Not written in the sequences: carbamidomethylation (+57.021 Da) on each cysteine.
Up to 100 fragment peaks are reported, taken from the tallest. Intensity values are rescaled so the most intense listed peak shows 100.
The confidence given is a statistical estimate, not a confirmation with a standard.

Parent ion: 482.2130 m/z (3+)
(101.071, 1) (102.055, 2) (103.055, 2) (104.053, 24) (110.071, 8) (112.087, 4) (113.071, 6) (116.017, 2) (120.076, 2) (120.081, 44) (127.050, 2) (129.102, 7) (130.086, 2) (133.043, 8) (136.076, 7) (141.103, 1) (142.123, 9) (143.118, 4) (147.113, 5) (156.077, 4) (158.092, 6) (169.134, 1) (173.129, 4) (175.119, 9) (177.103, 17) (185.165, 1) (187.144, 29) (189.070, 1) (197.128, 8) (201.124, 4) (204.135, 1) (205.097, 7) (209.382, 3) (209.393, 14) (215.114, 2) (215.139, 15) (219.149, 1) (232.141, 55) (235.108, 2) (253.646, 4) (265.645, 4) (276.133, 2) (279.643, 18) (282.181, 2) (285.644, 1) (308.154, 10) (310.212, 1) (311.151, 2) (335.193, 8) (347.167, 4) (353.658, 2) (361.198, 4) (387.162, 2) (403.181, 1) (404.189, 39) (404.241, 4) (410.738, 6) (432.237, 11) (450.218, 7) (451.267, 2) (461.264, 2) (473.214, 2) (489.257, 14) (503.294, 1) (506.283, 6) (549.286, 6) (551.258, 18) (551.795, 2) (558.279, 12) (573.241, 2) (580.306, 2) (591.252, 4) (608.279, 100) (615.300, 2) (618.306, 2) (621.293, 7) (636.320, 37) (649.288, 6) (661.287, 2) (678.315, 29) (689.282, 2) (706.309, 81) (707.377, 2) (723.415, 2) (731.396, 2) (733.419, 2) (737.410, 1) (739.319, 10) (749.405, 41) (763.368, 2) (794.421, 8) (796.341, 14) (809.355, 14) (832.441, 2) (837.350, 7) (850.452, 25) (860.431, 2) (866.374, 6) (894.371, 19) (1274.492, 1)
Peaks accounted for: 175.12 is y1 | 232.14 is y2 | 347.17 is y3 | 404.19 is y4 | 551.26 is y5 | 276.13 is y5++ | 608.28 is y6 | 739.32 is y7 | 796.34 is y8 | 361.20 is b3 | 432.24 is b4 | 489.26 is b5 | 649.29 is b6 | 706.31 is b7 | 353.66 is b7++ | 837.35 is b8 | 894.37 is b9 | 158.09 is y1-NH3 | 215.11 is y2-NH3 | 387.16 is y4-NH3 | 591.25 is y6-NH3 | 689.28 is b7-NH3 | 404.24 is a4 | 461.26 is a5 | 621.29 is a6 | 678.32 is a7 | 809.36 is a8 | 866.37 is a9 | 177.10 is int(FG-CO) | 189.07 is int(GM) | 205.10 is int(FG) | 104.05 is M immonium | 112.09 is R-NH3 immonium | 120.08 is F immonium | 133.04 is C(cam) immonium
ID: RFGAGCGMGFGDGR, very high, 99%
Formula: C59H89N21O18S2
Mass error: +2.5 ppm
Matched intensity: 60%
Bond coverage: 11 of 13
Protein match: Keratin, type II cuticular Hb4 (KRT84, Q9NSB2)
Taxon: Homo sapiens
Order not shown by the fragments: R1-G3

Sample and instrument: Sample organism: Homo sapiens. Dissociation method: HCD.